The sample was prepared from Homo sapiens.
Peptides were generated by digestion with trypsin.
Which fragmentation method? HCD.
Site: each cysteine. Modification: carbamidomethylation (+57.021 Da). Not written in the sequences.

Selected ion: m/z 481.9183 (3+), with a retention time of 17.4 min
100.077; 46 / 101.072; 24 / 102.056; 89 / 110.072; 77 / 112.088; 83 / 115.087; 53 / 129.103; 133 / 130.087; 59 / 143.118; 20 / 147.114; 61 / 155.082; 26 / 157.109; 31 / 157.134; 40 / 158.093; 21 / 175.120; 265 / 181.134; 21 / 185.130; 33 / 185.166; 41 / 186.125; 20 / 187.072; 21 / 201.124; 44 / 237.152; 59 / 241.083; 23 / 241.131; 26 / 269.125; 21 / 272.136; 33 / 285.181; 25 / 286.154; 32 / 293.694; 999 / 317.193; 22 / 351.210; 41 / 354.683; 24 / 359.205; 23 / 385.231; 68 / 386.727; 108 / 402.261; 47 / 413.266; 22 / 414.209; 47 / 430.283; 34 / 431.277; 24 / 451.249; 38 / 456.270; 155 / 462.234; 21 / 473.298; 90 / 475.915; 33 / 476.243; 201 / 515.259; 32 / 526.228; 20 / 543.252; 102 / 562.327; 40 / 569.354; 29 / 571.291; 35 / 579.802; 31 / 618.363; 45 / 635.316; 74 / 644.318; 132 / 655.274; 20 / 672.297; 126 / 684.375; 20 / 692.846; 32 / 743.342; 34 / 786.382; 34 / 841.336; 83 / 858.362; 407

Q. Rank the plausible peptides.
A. REQEEADIAARR (confidence 0.99)

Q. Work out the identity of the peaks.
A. 101.072 = imm(Q), 102.056 = imm(E), 112.088 = imm(R-NH3), 157.109 = y1-H2O+, 157.134 = IA-CO internal, 158.093 = y1-NH3+, 175.120 = y1+, 185.130 = IA internal, 187.072 = AD internal, 237.152 = y4++, 269.125 = b2-NH3+, 272.136 = b4++, 285.181 = y5-NH3++, 286.154 = b2+, 293.694 = y5++, 351.210 = y6++, 385.231 = y3-NH3+, 386.727 = y7++, 402.261 = y3+, 414.209 = b3+, 451.249 = y8++, 456.270 = y4-NH3+, 473.298 = y4+, 475.915 = precursor-H2O+++, 476.243 = precursor-NH3+++, 515.259 = a4+, 526.228 = b4-NH3+, 543.252 = b4+, 569.354 = y5-NH3+, 571.291 = y10-NH3++, 579.802 = y10++, 635.316 = b11++, 644.318 = y11++, 655.274 = b5-NH3+, 672.297 = b5+, 684.375 = y6-NH3+, 743.342 = b6+, 841.336 = b7-NH3+, 858.362 = b7+

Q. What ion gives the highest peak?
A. That peak, m/z 293.694, is y5++: the last 5 residues (IAARR), charge 2+.

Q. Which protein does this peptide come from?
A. Sorbin and SH3 domain-containing protein 1 (SORBS1, Q9BX66), residues 749 to 760.